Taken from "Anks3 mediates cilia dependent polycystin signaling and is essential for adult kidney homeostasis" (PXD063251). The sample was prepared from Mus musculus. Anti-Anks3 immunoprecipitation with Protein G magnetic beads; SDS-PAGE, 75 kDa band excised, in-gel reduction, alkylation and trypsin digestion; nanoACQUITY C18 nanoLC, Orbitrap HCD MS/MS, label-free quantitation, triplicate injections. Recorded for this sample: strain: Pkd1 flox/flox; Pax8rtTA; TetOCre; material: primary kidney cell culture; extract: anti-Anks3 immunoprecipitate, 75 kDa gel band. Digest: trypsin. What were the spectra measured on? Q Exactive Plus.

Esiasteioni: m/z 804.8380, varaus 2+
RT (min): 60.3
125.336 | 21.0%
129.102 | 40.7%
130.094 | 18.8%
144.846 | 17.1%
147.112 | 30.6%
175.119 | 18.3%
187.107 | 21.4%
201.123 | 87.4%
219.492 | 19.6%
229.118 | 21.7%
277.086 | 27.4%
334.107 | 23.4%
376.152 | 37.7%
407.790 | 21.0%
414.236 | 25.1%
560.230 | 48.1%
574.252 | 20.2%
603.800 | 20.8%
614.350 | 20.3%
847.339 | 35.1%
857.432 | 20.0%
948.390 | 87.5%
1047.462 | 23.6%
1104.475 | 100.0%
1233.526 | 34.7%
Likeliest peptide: DIM(+15.99)EGVTADDHMMK
Confidence in the match: high
Competing matches: none
Modifications: oxidation on M3
Precursor error: -0.9 ppm
Matched intensity: 65%
Bond coverage: 7 of 13
Neutral mass: 1607.661 Da
Residues the ladder does not order: D1-I2, V6-T7, A8-D9, D10-M13
Annotated peaks:
y1-H2O: 129.10
y1: 147.11
a2: 201.12
b2: 229.12
int M(+15.99)E: 277.09
int M(+15.99)EG: 334.11
b3: 376.15
y7: 847.34
b9: 948.39
y9: 1047.46
y10: 1104.48
y11: 1233.53